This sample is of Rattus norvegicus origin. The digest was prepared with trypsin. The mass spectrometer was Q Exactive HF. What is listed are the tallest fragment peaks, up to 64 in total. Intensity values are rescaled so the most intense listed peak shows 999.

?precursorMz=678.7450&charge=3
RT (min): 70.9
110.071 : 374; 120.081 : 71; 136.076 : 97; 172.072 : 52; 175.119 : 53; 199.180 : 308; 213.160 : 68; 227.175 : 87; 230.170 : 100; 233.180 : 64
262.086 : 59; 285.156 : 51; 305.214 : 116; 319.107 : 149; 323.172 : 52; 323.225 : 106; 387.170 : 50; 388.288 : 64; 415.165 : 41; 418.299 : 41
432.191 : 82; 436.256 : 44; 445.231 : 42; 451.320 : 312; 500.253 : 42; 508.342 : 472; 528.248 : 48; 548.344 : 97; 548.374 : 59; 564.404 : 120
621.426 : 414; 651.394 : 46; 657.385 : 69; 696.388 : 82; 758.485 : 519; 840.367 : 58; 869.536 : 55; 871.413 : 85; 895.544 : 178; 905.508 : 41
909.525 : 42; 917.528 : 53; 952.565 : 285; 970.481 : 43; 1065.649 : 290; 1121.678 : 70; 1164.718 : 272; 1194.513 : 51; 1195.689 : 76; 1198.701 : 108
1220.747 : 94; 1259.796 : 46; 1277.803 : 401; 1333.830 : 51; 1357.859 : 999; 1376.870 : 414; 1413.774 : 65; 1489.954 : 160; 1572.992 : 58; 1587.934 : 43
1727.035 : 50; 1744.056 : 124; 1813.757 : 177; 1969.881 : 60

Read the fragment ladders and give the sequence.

Precursor at m/z 678.7450 and 3+, hence neutral mass 2033.213 Da.

y fragments, read from the C-terminus, starting with one water and one proton (19.018):
y1 451.320: +432.302 = K(+304.21)
y2 508.342: +57.022 = G
y3 621.426: +113.084 = L/I
y4 758.485: +137.059 = H
y5 895.544: +137.059 = H
y6 952.565: +57.021 = G
y7 1065.649: +113.084 = L/I
y8 1164.718: +99.069 = V
y9 1277.803: +113.085 = L/I
y10 1376.870: +99.067 = V
y11 1489.954: +113.084 = L/I
MH+ exceeds the last y ion by 544.27, corresponding to an unresolved gap

The steps fix <gap 544.27>LVLVLGHHLGK[+304.2071], where a mass stands for residues that they leave open. Leu and Ile weigh the same, so both are written L.

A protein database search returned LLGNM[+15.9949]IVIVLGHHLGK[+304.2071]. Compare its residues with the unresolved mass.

LLGNM[+15.9949] weighs 544.268, for the gap of 544.27.
The peptide's calculated mass is 2033.214 Da.

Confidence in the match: 99%
Matched peaks: [(110.071, "H immonium"), (172.072, "int GN"), (199.180, "a2"), (213.160, "int IV"), (227.175, "b2"), (262.086, "int NM[+15.9949]"), (285.156, "int LGN"), (305.214, "tag ion"), (319.107, "int GNM[+15.9949]"), (432.191, "int LGNM[+15.9949]"), (445.231, "int LGHH"), (451.320, "y1"), (508.342, "y2"), (528.248, "b5-NH3"), (621.426, "y3"), (758.485, "y4"), (895.544, "y5"), (952.565, "y6"), (1065.649, "y7"), (1121.678, "b11-H2O"), (1164.718, "y8"), (1277.803, "y9"), (1376.870, "y10"), (1489.954, "y11"), (1572.992, "y12-CH4SO"), (1744.056, "y14-CH4SO")]